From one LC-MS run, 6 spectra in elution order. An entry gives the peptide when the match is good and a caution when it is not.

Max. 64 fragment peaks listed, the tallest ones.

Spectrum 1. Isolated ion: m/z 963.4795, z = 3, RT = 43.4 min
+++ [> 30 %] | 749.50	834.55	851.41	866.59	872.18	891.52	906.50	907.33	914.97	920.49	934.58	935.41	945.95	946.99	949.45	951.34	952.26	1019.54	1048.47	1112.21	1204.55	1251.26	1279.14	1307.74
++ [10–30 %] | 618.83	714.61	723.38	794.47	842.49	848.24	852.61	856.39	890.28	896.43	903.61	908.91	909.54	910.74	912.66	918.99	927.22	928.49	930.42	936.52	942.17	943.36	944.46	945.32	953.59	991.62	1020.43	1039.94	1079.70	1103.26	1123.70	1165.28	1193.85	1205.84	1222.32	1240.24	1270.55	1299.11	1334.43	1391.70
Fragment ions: -
Candidates, best first: unknown

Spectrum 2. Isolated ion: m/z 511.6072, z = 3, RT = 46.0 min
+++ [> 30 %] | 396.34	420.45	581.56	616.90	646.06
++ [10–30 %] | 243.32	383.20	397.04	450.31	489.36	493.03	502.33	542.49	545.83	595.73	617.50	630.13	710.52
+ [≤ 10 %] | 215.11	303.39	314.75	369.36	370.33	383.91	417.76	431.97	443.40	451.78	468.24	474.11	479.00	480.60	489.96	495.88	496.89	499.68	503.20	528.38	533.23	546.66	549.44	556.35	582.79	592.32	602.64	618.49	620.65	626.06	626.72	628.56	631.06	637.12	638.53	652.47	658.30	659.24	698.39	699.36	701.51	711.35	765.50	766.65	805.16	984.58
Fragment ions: 303.39: y3; 450.31: y4; 549.44: y5; 489.36: y9(2+); 545.83: y10(2+); 581.56: y11(2+); 646.06: y12(2+); 243.32: b2; 443.40: b4; 556.35: b5; 984.58: b9; 493.03: b9(2+); 542.49: b10(2+); 637.12: y12-H2O(2+); 710.52: y13(2+) or b7-H2O
Candidates, best first:
* IEEALGDK[Carbamidomethyl]AVFAGR [favoured]
* IEEALGD[Carbamidomethyl]KAVFAGR [outside chance]

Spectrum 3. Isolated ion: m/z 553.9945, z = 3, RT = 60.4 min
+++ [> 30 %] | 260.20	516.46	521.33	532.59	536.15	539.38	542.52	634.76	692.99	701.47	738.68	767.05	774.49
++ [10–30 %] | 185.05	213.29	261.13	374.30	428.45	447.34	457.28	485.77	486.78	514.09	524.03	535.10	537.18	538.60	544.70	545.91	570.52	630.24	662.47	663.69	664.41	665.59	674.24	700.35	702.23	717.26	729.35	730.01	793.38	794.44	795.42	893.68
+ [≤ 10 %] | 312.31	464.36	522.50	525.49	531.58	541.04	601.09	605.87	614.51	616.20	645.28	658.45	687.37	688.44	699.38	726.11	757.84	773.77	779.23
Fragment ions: -
Candidates, best first: unassigned

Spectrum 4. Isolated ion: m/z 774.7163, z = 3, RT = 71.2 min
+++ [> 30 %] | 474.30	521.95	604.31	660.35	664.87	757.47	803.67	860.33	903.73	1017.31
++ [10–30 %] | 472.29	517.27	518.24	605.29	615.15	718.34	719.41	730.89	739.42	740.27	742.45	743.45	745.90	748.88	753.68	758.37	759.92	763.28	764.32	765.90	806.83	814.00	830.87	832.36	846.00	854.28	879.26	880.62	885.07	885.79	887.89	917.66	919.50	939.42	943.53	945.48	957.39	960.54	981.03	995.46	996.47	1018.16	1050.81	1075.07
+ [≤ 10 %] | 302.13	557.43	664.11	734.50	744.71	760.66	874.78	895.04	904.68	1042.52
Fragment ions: 517.27: y4; 604.31: y5; 832.36: y7; 995.46: y8; 943.53: b10; 472.29: b10(2+); 1042.52: b11; 521.95: b11(2+); 557.43: b12(2+); 745.90: b15(2+); 803.67: b16(2+); 860.33: b17(2+); 903.73: b18(2+); 960.54: b19(2+); 1017.31: b20(2+); 518.24: y4 M+1; 605.29: y5 M+1; 996.47: y8 M+1
Candidates, best first:
* [Carbamidomethyl]-RGTGGVDTAAVADVYDISNIDR [uncertain]
* RGTGGVD[Carbamidomethyl]TAAVADVYDISNIDR [outside chance]

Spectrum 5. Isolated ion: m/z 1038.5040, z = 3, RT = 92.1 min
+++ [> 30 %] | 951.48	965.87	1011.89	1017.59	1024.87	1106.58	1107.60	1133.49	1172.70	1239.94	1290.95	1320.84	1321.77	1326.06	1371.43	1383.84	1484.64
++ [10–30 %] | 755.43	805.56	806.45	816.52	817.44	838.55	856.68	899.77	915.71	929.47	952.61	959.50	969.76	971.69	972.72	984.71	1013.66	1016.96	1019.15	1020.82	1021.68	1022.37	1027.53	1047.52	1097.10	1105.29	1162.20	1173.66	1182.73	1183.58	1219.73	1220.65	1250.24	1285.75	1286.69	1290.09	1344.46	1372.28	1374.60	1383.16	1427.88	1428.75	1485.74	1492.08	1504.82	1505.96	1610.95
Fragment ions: 929.47: y8; 1172.70: y10; 1285.75: y11; 805.56: y14(2+); 1047.52: y19(2+); 1133.49: y21(2+); 1182.73: y22(2+); 1239.94: y23(2+); 1290.09: y24(2+); 1326.06: y25(2+); 1383.16: y26(2+); 1286.69: b13; 1504.82: b15; 1250.24: b24(2+); 1371.43: b26(2+); 1427.88: b27(2+); 1484.64: b28(2+); 971.69: y18(2+) or b19(2+); 1173.66: y10 M+1; 1505.96: b15 M+1
Candidates, best first:
* YGKDATNVGDEGGFAPNILENNEALELLK and a sodium ion in place of a proton (+21.982 Da), position not fixed by the fragments [probable]

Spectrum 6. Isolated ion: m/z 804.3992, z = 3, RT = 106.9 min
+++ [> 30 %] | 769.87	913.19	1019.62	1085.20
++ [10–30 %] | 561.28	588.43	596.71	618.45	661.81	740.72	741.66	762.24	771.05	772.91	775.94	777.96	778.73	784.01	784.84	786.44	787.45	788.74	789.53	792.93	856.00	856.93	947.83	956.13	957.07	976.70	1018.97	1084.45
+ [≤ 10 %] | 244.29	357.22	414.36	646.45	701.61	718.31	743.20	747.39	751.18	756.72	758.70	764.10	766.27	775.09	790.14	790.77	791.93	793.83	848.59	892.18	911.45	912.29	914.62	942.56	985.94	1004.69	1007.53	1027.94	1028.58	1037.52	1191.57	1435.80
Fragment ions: 244.29: y2; 414.36: y4; 588.43: y6; 701.61: y7; 848.59: y8; 976.70: y9; 646.45: y12(2+); 775.94: y14(2+); 618.45: b5; 790.14: b7; 1191.57: b11; 596.71: b11(2+); 661.81: b12(2+); 1435.80: b13; 718.31: b13(2+); 856.00: b15(2+); 912.29: b16(2+); 956.13: b17(2+); 1027.94: b19(2+); 1084.45: b20(2+); 1018.97: y19(2+) or b19-H2O(2+)
Candidates, best first:
* [Carbamidomethyl]-VAM[Oxidation]QDATAQMAMLQFISSGLPK [outside chance]
* VAM[Oxidation]QDATAQM[Carbamidomethyl]AMLQFISSGLPK [outside chance]

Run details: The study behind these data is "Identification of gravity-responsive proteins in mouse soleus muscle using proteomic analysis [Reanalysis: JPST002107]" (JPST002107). Species sampled: Mus musculus. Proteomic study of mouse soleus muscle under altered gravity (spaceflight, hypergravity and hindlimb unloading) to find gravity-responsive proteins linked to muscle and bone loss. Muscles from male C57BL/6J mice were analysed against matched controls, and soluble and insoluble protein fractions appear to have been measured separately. Soleus muscle proteins, apparently split into soluble and insoluble fractions, tryptic digestion, LC-MS/MS data-dependent acquisition on LTQ Orbitrap Elite; Mascot search against UniProt, 1% FDR; label-free quantification in Progenesis. The proteins had been digested by trypsin. The spectra come from LTQ Orbitrap Elite, and fragmentation was by CID. Fragments were measured at unit resolution, so match them within 0.5 m/z.